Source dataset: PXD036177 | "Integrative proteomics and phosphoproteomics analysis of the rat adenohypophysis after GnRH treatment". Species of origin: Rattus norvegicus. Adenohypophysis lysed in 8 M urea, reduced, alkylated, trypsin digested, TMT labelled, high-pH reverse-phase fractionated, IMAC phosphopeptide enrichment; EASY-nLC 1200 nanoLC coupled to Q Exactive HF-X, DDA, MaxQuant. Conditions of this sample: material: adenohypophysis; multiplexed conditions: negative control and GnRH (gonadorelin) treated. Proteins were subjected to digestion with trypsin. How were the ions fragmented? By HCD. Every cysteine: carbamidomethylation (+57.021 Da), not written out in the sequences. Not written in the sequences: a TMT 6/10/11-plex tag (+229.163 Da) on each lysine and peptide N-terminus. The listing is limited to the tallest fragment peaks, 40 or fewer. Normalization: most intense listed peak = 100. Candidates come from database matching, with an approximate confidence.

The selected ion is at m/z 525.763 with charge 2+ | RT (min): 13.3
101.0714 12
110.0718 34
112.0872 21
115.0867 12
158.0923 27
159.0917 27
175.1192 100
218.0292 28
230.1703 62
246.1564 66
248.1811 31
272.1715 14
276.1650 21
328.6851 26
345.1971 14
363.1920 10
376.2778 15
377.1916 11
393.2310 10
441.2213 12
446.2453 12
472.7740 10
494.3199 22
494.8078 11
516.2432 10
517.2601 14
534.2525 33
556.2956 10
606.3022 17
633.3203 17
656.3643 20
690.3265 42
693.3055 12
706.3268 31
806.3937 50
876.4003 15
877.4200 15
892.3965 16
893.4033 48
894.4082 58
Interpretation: DSSGNWR
Conf.: moderate, 70%
Observed mass: 1049.511 Da
Peaks accounted for: immonium R-17 at 112.0872, y1-17 at 158.0923, immonium W at 159.0917, y1 at 175.1192, intact tag at 230.1703, b1 at 345.1971, b5 at 690.3265, y6 at 706.3268, b6 at 876.4003